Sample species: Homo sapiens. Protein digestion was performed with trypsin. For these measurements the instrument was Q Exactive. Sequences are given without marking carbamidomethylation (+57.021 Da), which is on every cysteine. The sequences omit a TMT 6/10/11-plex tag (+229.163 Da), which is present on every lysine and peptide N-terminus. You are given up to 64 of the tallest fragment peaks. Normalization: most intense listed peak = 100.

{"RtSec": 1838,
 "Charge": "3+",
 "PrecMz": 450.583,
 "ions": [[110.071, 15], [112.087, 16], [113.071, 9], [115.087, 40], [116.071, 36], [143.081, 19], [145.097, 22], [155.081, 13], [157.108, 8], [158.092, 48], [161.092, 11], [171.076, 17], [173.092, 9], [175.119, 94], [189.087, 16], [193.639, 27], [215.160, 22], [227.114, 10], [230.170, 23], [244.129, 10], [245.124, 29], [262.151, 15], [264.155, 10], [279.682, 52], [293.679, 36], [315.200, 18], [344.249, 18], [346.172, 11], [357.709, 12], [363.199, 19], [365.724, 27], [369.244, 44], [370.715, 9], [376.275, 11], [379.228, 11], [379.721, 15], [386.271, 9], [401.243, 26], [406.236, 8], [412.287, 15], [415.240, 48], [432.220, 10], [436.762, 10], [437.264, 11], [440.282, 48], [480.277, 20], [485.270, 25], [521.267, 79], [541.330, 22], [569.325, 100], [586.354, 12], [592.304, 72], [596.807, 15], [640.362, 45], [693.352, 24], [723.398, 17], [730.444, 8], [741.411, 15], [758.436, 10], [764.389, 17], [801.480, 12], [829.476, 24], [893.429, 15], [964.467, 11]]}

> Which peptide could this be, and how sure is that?
RAEATAASTSR [99%]

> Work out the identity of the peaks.
y1 175.119, y2 262.151, y3 363.199, y5 521.267, y6 592.304, y7 693.352, y8 764.389, y9 893.429, y10 964.467, b1 386.271, b1(2+) 193.639, b3 586.354, b3(2+) 293.679, b5 758.436, b5(2+) 379.721, b6 829.476, b6(2+) 415.240, y1-H2O 157.108, y1-NH3 158.092, y2-NH3 245.124, y3-NH3 346.172, y4-H2O 432.220, b2-NH3 440.282, b3-NH3 569.325, b4-NH3 640.362, b5-NH3 741.411, b5-H2O(2+) 370.715, b6-H2O(2+) 406.236, b8-H2O(2+) 485.270, a5 730.444, a6 801.480, internal AA-CO 115.087, internal AA 143.081, internal AT-CO 145.097, internal AT-H2O 155.081, internal ST-CO 161.092, internal ST-H2O 171.076, internal AT 173.092, internal ST 189.087, internal ATA 244.129, immonium R-NH3 112.087, whole tag 230.170

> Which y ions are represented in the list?
y1, y2, y3, y5, y6, y7, y8, y9 and y10.

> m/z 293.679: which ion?
m/z 293.679 corresponds to b3(2+), i.e. the first 3 residues (RAE), charge 2+.